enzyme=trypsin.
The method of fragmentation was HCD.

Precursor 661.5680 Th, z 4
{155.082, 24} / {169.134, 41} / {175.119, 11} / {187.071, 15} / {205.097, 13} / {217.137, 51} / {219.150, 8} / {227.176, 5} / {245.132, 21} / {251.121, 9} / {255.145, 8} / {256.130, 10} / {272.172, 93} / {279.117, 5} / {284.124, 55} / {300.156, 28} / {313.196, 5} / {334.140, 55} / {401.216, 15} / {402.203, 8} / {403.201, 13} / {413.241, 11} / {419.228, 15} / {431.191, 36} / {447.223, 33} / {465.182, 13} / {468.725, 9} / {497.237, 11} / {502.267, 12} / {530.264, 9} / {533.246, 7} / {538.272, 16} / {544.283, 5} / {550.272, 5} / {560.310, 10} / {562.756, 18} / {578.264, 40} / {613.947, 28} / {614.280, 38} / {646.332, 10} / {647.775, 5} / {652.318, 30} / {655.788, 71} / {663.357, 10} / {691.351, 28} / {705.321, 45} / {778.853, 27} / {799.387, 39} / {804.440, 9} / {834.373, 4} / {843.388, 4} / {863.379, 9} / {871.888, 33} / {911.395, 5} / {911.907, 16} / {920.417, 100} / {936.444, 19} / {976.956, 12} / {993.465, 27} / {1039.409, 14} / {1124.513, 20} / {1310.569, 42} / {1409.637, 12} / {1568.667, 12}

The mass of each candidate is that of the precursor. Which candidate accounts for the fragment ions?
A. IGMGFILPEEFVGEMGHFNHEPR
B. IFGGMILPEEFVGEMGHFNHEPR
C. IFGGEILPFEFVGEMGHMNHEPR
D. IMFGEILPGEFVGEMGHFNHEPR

It is D, IMFGEILPGEFVGEMGHFNHEPR. Matched b and y fragment ions: 18 for A, 18 for B, 7 for C and 25 for D.

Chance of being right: 99%
Peaks accounted for:
ion	m/z
int. PG	155.082
y1+	175.119
int. GE	187.071
int. FG	205.097
a2+	217.137
int. IL	227.176
b2+	245.132
int. MF-CO	251.121
y2-NH3+	255.145
y2+	272.172
int. MF	279.117
int. PGE	284.124
int. GEI	300.156
int. FGE	334.140
y3+	401.216
int. GEIL	413.241
int. PGEF	431.191
int. FGEI	447.223
int. MFGE	465.182
y7++	468.725
y8++	497.237
int. PGEFV	530.264
y4+	538.272
a5+	550.272
y9++	562.756
b5+	578.264
y16+++	613.947
y16+++ iso1	614.280
y5+	652.318
y11++	655.788
a6+	663.357
b6+	691.351
y12++	705.321
y13++	778.853
y6+	799.387
b7+	804.440
y14-H2O++	834.373
y15-NH3++	863.379
y15++	871.888
y16-NH3++	911.907
y16++	920.417
y7+	936.444
y17++	976.956
y8+	993.465
y9+	1124.513
y11+	1310.569
y12+	1409.637